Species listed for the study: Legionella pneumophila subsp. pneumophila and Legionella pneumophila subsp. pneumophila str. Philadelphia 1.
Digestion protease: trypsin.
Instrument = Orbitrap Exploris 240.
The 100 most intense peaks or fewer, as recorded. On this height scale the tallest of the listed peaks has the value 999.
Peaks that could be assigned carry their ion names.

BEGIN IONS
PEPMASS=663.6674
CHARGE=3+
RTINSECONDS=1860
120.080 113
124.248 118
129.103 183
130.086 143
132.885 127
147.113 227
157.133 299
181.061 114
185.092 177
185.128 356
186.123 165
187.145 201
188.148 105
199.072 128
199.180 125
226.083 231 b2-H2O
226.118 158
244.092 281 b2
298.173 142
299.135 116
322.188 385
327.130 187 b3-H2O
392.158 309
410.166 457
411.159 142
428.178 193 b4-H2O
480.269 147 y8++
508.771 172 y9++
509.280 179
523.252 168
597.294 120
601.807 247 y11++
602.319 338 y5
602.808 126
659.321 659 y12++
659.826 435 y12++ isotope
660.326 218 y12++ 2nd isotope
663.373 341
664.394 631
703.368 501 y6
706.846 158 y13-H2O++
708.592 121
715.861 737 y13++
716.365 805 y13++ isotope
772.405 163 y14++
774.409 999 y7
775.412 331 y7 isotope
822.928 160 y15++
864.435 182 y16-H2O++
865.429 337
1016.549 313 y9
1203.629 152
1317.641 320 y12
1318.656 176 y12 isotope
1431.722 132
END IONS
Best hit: ENTTIIDGEGK[Carbamidomethyl]ATEINAR
Probability: 90%
Other contenders: none
Chemical formula: C81H137N25O33 | Error: -0.3 ppm | Share of listed intensity explained: 55% | Backbone bonds with an ion: 11 of 17 | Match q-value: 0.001 | Source protein: Chaperonin GroEL (groEL, Q5ZXP3) | Location: 327-344 | Organism: Legionella pneumophila | Order not fixed by the main ion series: E1-N2, G8-E9, E14-R18